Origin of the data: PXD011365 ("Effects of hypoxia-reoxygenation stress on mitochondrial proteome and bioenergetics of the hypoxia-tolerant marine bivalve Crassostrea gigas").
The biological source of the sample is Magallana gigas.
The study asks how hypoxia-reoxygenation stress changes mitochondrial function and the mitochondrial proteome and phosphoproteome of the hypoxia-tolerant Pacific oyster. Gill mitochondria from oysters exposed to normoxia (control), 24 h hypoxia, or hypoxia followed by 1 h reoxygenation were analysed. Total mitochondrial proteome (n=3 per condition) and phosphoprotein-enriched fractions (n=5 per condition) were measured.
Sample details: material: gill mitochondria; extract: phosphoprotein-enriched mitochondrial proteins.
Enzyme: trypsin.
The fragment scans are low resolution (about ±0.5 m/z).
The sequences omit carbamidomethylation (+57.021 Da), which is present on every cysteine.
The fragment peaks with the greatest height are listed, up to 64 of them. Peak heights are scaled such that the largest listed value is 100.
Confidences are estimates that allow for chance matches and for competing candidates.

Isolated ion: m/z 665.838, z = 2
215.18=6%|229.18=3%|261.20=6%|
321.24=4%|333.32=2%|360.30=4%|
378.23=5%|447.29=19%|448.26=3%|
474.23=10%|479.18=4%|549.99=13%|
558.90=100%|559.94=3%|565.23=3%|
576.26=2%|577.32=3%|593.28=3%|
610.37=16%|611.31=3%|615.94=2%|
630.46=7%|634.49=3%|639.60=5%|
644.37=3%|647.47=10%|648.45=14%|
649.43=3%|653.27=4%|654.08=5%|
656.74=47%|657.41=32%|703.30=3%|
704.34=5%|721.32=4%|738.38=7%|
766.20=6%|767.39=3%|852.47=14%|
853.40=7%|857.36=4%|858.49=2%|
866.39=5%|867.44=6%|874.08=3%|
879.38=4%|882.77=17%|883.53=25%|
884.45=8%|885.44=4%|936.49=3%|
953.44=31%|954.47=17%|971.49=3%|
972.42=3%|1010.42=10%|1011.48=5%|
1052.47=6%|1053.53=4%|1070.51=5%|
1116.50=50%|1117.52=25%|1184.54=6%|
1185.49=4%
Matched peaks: {"261.20": "y2 +NK", "447.29": "y4 +SV", "610.37": "y5 +Y", "738.38": "y6 +Q", "852.47": "y7 +N", "953.44": "y8 +T", "1116.50": "y9 +Y", "558.90": "y9^2", "215.18": "b2 +TL", "378.23": "b3 +Y", "479.18": "b4 +T", "884.45": "b7 +NQY", "971.49": "b8 +S", "1070.51": "b9 +V", "1184.54": "b10 +N", "936.49": "y8-17", "549.99": "y9-18^2", "576.26": "b5-17", "703.30": "b6-18", "704.34": "b6-17", "866.39": "b7-18", "867.44": "b7-17", "1052.47": "b9-18", "656.74": "parent-18^2", "448.26": "y4+i", "611.31": "y5+i", "853.40": "y7+i", "885.44": "b7+i", "1117.52": "y9+i", "1185.49": "b10+i"}
Peptide: TLYTNQYSVNK
Probability correct: 0.99
Could also be: -
PTMs: none
Monoisotopic mass: 1329.6565 Da
Intensity explained: 65%
Cleavages seen: 9 of 10
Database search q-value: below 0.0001
Neutral mass: 1329.661 Da